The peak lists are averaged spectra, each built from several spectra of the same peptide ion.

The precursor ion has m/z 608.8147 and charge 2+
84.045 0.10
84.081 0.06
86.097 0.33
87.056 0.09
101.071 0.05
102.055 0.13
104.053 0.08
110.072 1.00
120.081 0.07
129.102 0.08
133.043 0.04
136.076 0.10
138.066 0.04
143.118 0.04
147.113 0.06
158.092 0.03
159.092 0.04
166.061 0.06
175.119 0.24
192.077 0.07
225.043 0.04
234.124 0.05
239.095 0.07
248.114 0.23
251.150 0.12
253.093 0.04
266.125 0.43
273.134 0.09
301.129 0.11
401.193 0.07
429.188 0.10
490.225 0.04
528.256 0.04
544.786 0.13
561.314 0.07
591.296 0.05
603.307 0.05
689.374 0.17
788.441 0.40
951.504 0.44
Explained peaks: 175.12 y(1), 561.31 y(4), 689.37 y(5), 788.44 y(6), 951.50 y(7), 544.79 y(8)(2+), 266.13 b(3), 429.19 b(4), 528.26 b(5), 158.09 y(1)-17, 248.11 b(3)-18, 101.07 a(2), 401.19 a(4), 273.13 internal HY-28, 301.13 internal HY, 84.05 Imm-Q-17, 86.10 Imm-L/I, 110.07 Imm-H, 136.08 Imm-Y, 159.09 Imm-W
Best hit: GAHYVQSWLR
How sure: 0.99
Mods: none
Formula: C56H81N17O14
Calculated monoisotopic mass: 1215.6149 Da
Share of listed intensity explained: 76%

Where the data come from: Biological source: Escherichia coli. Fragmentation was carried out by HCD.